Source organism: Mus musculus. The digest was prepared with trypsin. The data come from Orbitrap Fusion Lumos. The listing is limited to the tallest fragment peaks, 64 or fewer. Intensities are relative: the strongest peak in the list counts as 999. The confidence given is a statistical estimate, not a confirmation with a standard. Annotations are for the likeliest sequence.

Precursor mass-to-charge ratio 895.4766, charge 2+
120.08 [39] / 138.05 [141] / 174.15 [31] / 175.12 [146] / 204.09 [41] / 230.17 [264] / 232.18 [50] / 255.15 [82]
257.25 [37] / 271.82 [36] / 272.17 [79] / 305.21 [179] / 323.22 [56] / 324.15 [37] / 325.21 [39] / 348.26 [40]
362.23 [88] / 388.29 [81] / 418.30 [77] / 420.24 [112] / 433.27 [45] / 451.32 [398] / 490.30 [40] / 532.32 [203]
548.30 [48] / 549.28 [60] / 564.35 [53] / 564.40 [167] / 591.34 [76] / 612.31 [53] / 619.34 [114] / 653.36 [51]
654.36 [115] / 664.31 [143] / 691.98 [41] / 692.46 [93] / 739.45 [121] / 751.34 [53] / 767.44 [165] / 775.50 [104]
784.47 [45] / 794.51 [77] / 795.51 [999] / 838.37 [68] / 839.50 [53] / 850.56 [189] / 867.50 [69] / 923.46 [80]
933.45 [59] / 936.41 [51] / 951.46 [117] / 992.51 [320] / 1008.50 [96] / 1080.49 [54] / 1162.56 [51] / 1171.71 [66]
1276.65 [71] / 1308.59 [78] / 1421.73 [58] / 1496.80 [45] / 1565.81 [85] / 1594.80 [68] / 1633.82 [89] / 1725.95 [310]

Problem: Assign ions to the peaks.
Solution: 451.32 is y1 | 564.40 is y2 | 692.46 is y3 | 839.50 is y4 | 420.24 is b1 | 549.28 is b2 | 664.31 is b3 | 751.34 is b4 | 838.37 is b5 | 951.46 is b6 | 775.50 is y4-CH4SO | 933.45 is b6-H2O | 923.46 is a6 | 305.21 is whole tag

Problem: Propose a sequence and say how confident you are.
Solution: [+304.2071]-DEDSSLM[+15.9949]QLK[+304.2071], almost certain, 99%

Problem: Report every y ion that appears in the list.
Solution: y1, y2, y3 and y4.

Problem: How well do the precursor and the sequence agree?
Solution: m/z (calc) = 895.4785; error = -2.1 ppm.